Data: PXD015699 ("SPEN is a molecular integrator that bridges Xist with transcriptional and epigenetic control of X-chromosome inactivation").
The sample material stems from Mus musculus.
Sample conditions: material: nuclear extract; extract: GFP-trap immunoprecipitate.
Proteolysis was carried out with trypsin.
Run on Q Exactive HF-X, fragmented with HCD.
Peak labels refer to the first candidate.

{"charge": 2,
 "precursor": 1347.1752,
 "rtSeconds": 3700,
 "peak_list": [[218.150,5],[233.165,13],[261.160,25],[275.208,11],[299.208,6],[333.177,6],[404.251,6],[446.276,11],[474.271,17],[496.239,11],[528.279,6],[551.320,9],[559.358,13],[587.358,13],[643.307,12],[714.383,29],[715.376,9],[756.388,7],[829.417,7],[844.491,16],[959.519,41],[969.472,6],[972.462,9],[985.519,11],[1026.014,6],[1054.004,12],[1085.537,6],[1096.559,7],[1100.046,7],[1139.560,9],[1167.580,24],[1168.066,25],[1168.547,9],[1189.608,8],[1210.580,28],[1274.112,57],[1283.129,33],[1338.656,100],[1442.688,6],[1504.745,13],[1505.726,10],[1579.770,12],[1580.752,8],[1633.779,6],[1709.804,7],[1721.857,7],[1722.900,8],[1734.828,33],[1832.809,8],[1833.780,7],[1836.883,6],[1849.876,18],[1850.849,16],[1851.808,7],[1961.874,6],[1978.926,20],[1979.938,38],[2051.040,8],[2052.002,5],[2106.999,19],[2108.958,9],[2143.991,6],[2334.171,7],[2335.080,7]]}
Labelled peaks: 218.15 = y(2), 333.18 = y(3), 496.24 = y(4), 528.28 = b(5), 643.31 = y(5), 756.39 = y(6), 969.47 = b(17)++, 972.46 = y(8), 985.52 = b(9), 1026.01 = b(18)++, 1085.54 = y(9), 1096.56 = b(10)-H2O, 1274.11 = b(22)++, 1338.66 = parent-NH3++, 1442.69 = y(12), 1579.77 = y(13), 1721.86 = b(15), 1836.88 = y(15), 2051.04 = b(18)
Candidate: INGKDSIEKEHVEEISELFYDAK (confidence 99%)
Modifications: none; Mass error: +4.7 ppm; Share of listed intensity explained: 31%; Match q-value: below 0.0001; Species: Mus musculus; Observed mass: 2692.336 Da; Order not shown by the fragments: I1-D5, S6-E8, V12-E14, S16-E17